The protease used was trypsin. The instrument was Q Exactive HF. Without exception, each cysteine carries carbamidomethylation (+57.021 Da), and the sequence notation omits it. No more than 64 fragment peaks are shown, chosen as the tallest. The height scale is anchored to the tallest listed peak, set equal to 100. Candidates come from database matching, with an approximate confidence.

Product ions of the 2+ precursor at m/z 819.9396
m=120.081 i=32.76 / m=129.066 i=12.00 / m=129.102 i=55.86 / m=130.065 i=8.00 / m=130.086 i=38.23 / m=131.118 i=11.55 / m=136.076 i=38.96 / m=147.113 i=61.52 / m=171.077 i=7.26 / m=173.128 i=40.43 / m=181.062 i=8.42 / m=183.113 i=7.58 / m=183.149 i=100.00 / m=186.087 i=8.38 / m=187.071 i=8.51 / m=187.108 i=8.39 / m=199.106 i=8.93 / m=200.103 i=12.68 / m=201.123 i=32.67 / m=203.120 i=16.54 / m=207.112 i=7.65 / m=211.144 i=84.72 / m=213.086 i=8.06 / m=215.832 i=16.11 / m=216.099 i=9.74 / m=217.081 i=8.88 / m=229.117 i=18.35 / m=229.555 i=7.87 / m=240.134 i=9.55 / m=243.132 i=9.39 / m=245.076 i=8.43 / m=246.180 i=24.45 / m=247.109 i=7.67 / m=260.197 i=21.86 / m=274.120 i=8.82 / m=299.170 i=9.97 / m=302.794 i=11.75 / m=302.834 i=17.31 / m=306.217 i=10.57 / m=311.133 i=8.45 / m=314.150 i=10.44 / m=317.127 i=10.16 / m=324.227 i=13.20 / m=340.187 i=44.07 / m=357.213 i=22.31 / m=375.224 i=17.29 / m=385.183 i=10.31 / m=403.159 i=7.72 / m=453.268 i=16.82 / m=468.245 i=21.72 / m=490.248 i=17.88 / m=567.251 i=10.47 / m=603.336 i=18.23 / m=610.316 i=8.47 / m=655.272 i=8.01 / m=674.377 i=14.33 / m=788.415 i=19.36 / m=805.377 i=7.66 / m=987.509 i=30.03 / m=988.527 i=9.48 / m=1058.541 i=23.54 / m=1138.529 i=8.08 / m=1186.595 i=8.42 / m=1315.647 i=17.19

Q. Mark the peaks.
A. {"129.102": "y1-H2O", "130.086": "y1-NH3", "147.113": "y1", "183.149": "a2", "186.087": "int NA", "200.103": "int QA", "201.123": "int LD-CO", "211.144": "b2", "217.081": "int DE-CO", "229.117": "int LD", "243.132": "int LE", "245.076": "int DE", "246.180": "y2", "299.170": "int NAL", "306.217": "b3-H2O", "324.227": "b3", "340.187": "int PLE", "357.213": "y3-H2O", "375.224": "y3", "385.183": "int AAQN", "453.268": "b4", "468.245": "int PLEQ", "490.248": "y4", "603.336": "y5", "610.316": "int PLEQAA", "674.377": "y6", "788.415": "y7", "987.509": "y9", "1058.541": "y10", "1186.595": "y11", "1315.647": "y12"}

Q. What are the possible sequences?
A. LPLEQAAQNALDEVK
Posterior probability: 99%

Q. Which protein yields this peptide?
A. Isoaspartyl peptidase (PMI1222, B4ETV2, Proteus mirabilis), residues 287 to 301.

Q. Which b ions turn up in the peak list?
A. b2, b3 and b4.

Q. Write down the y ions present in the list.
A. y1, y2, y3, y4, y5, y6, y7, y9, y10, y11 and y12.